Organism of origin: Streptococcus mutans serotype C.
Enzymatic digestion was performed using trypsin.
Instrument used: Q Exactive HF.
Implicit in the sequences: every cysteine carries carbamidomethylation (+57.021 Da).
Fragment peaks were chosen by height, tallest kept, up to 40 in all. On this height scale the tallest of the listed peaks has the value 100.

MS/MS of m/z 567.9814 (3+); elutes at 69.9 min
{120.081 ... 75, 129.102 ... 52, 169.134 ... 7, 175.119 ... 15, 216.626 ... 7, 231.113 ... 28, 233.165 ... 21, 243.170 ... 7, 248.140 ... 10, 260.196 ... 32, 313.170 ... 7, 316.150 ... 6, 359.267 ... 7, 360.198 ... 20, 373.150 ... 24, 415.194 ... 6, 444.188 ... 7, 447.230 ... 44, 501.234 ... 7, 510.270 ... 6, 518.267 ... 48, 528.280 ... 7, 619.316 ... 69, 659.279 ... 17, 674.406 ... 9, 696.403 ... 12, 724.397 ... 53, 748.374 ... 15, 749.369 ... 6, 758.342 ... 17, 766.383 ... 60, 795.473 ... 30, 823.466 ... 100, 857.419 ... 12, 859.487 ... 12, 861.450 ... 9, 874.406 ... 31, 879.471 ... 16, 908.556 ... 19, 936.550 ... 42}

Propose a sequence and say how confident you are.
  EERLPVVIFTASGGAR | confident

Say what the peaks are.
120.08  imm(F)
175.12  y(1)
313.17  b(5)++
360.20  y(4)
415.19  b(3)
447.23  y(5)
510.27  b(4)-H2O
518.27  y(6)
528.28  b(4)
619.32  y(7)
696.40  a(6)
724.40  b(6)
748.37  y(8)-H2O
766.38  y(8)
795.47  a(7)
823.47  b(7)
861.45  y(9)-H2O
879.47  y(9)
908.56  a(8)
936.55  b(8)

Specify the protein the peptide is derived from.
Acetyl-coenzyme A carboxylase carboxyl transferase subunit beta (accD, A0AAX1K383), residues 158 to 173.

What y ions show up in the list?
y1, y4, y5, y6, y7, y8 and y9.

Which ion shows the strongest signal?
m/z 823.466 represents b(7), namely the first 7 residues (EERLPVV), charge 1+.